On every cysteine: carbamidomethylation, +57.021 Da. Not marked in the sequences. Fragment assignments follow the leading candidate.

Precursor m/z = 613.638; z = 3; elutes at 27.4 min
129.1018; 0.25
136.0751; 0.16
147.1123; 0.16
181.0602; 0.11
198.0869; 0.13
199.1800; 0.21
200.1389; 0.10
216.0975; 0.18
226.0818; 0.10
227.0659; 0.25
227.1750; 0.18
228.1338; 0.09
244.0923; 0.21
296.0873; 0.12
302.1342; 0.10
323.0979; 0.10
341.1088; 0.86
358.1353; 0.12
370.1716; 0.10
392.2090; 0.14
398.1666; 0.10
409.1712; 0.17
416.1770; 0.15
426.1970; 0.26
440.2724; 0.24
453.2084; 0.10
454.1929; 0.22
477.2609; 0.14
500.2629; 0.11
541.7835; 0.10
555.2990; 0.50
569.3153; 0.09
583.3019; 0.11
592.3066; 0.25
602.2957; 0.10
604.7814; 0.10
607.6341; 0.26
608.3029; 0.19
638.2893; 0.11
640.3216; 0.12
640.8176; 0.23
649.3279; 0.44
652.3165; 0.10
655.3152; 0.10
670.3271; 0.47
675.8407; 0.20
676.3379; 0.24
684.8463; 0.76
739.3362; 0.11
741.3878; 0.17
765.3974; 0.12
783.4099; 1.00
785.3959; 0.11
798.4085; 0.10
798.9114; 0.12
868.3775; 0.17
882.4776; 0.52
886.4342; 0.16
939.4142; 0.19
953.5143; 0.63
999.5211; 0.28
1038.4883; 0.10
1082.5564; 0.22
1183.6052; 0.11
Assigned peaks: y1-H2O at 129.10, y1 at 147.11, NL-CO internal at 200.14, a2 at 216.10, b2-H2O at 226.08, b2-NH3 at 227.07, NL internal at 228.13, b2 at 244.09, TEA internal at 302.13, b3-NH3 at 341.11, b3 at 358.14, y6 2+ at 392.21, ANTE internal at 416.18, y3 at 440.27, b4-H2O at 453.21, b4-NH3 at 454.19, y8 2+ at 477.26, y9 2+ at 541.78, y4 at 555.30, y10-H2O 2+ at 583.30, y10 2+ at 592.31, parent-H2O 3+ at 607.63, b6-H2O at 638.29, y11-H2O 2+ at 640.32, y11-NH3 2+ at 640.82, y11 2+ at 649.33, y5-H2O at 652.32, y5 at 670.33, y12-H2O 2+ at 675.84, y12-NH3 2+ at 676.34, y12 2+ at 684.85, b7-H2O at 739.34, y13 2+ at 741.39, y6-H2O at 765.40, y6 at 783.41, y14 2+ at 798.41, y14 2+ isotope at 798.91, b8-H2O at 868.38, y7 at 882.48, b9-H2O at 939.41, y8 at 953.51, b10-H2O at 1038.49, y9 at 1082.56, y10 at 1183.61
Proposed peptide: QDNLANTEAVLDDRHK [secure]
Molecular formula: C75H123N25O29
Matched intensity: 79%
Bonds covered: 13 of 15
Precursor neutral mass: 1837.892 Da
Residues whose order the peaks leave open: Q1-D2, R14-H15

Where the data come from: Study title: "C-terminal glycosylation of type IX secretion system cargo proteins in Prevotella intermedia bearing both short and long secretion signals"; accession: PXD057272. The sample was prepared from Prevotella intermedia ATCC 25611 = DSM 20706. Experimental condition: strain: ATCC 25611; medium: brain-heart infusion and tryptic soy broth with hemin, vitamin K and cysteine; time: 24 h growth. Proteolysis was carried out with trypsin. These spectra were measured on Orbitrap Fusion Lumos.